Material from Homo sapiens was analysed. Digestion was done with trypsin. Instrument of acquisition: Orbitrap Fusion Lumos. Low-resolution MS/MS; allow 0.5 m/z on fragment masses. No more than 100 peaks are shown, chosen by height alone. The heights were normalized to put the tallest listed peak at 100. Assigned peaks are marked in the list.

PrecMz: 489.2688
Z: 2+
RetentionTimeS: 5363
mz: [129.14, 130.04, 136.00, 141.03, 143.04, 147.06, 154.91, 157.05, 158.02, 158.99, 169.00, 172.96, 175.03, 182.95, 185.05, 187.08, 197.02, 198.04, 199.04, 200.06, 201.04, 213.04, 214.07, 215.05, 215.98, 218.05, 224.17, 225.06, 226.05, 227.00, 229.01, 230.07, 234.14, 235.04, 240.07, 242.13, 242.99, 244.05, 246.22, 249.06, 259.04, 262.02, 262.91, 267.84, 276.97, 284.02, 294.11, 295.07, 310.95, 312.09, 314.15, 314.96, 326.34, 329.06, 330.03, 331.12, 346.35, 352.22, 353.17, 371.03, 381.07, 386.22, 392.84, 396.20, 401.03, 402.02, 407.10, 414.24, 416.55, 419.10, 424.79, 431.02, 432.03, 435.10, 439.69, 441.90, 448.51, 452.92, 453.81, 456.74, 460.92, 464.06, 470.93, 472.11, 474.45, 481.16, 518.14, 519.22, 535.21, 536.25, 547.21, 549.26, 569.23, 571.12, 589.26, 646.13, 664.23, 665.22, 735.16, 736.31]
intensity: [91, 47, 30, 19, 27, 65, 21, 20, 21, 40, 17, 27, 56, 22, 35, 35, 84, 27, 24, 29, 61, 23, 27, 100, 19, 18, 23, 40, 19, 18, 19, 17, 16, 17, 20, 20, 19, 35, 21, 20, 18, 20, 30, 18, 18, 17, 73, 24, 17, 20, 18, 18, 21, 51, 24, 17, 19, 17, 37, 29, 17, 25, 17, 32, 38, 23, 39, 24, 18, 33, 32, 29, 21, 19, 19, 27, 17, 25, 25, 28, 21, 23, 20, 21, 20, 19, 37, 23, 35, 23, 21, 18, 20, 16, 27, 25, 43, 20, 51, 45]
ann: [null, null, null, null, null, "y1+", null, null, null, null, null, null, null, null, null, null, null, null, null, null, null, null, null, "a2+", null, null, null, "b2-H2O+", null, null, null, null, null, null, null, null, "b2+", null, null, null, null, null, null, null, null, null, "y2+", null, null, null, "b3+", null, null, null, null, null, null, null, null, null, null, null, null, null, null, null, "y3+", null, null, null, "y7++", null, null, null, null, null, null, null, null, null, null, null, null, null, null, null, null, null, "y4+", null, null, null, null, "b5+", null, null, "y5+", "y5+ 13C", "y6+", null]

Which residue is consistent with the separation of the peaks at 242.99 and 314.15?
The residue matching the gap of 71.16 is alanine (A), residue mass 71.04.

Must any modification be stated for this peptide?
The answer is no.

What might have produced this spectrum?
1. ELAEQLFK	almost certain